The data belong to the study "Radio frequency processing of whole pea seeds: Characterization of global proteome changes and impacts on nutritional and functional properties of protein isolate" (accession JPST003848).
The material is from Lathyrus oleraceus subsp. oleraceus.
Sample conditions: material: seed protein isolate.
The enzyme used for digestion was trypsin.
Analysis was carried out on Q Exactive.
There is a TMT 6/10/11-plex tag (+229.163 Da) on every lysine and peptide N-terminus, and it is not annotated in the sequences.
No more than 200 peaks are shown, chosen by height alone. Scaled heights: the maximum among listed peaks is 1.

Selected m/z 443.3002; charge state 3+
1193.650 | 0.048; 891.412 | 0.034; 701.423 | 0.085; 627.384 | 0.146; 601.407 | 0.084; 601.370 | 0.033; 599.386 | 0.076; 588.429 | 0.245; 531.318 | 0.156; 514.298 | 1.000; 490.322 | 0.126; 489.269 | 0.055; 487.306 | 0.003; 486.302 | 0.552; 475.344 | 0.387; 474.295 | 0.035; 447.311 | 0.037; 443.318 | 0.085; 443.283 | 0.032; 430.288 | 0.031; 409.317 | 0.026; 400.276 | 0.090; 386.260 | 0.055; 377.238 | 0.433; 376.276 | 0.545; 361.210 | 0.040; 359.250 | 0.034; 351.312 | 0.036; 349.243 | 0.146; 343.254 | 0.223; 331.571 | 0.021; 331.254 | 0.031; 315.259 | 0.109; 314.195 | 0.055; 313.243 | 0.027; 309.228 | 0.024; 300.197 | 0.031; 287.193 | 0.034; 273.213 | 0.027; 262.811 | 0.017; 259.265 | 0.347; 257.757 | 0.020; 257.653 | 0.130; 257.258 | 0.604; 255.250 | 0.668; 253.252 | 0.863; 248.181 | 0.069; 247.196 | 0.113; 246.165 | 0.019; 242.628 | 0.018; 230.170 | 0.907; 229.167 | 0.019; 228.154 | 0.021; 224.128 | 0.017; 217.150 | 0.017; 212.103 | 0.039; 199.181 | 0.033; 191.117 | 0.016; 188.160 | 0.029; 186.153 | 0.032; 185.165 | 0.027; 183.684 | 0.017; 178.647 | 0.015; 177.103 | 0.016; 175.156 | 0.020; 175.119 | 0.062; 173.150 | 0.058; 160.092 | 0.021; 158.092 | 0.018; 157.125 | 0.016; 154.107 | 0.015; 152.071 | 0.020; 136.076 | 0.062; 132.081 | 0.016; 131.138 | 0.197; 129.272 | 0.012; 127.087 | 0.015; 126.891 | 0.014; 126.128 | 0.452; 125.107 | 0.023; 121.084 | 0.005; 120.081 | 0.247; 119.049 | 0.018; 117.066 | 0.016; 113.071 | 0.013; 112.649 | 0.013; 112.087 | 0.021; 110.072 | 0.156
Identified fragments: b(2) = 514.298; intact tag = 230.170; a(2) = 486.302; y(1) = 376.276; reporter = 126.128; b(1) = 377.238; y(2) = 475.344; immonium F = 120.081; y(3) = 588.429; reporter = 131.138; immonium H = 110.072; b(3) = 627.384; a(1) = 349.243; b(2) 2+ = 257.653; a(3) = 599.386; b(3) 2+ = 314.195; y(1)-NH3 = 359.250; immonium F isotope = 121.084; a(2) isotope = 487.306
Match: FHLIIVK - 0.98
Modified residues: only the fixed ones
Elemental formula: C60[13C]8H112N12[15N]2O12
Mass error: -0.4 ppm
Share of listed intensity explained: 53%
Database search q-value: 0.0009
Protein match: UDP-arabinopyranose mutase (KIW84_033450, A0A9D5B3S8)
Position in protein: 36-42
Neutral mass: 1326.879 Da